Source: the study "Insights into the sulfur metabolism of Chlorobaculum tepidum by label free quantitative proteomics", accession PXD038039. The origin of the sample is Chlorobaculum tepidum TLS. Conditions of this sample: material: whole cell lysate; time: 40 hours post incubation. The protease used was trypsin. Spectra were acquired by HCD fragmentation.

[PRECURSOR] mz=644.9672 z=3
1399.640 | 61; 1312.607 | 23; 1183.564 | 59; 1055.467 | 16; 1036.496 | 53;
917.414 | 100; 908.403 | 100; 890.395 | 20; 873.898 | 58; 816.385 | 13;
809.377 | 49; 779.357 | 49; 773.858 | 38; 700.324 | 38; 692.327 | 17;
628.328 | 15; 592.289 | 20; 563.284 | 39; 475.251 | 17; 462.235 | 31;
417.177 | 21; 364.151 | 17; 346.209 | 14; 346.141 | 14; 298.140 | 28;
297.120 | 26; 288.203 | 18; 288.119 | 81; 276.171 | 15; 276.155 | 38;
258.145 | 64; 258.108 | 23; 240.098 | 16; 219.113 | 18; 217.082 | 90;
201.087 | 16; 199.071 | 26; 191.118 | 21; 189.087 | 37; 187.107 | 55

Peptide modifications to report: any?
Negative.

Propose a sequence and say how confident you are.
* VSEAFSEFKESETWEK | 99%

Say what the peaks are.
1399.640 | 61 y11; 1312.607 | 23 y10; 1183.564 | 59 y9; 1055.467 | 16 ?; 1036.496 | 53 y8;
917.414 | 100 y15 2+; 908.403 | 100 y7; 890.395 | 20 y7-H2O; 873.898 | 58 y14 2+; 816.385 | 13 ?;
809.377 | 49 y13 2+; 779.357 | 49 y6; 773.858 | 38 y12 2+; 700.324 | 38 y11 2+; 692.327 | 17 y5;
628.328 | 15 ?; 592.289 | 20 y9 2+; 563.284 | 39 y4; 475.251 | 17 ?; 462.235 | 31 y3;
417.177 | 21 internal ETW; 364.151 | 17 internal FSE; 346.209 | 14 ?; 346.141 | 14 internal FSE-H2O; 298.140 | 28 b3-H2O;
297.120 | 26 ?; 288.203 | 18 ?; 288.119 | 81 internal SEA; 276.171 | 15 internal FK; 276.155 | 38 y2;
258.145 | 64 y2-H2O; 258.108 | 23 ?; 240.098 | 16 ?; 219.113 | 18 internal AF; 217.082 | 90 internal SE;
201.087 | 16 internal EA; 199.071 | 26 internal SE-H2O; 191.118 | 21 internal AF-CO; 189.087 | 37 internal SE-CO; 187.107 | 55 b2

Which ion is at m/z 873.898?
m/z 873.898, ion y14 2+, the last 14 residues (EAFSEFKESETWEK), charge 2+.

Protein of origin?
DUF883 domain-containing protein (CT1767, Q8KBL9), residues 36 to 51.

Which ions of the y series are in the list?
y2, y3, y4, y5, y6, y7, y8, y9, y10, y11, y12, y13, y14 and y15.

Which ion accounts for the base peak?
What appears at m/z 908.403 is y7, namely the last 7 residues (ESETWEK), charge 1+.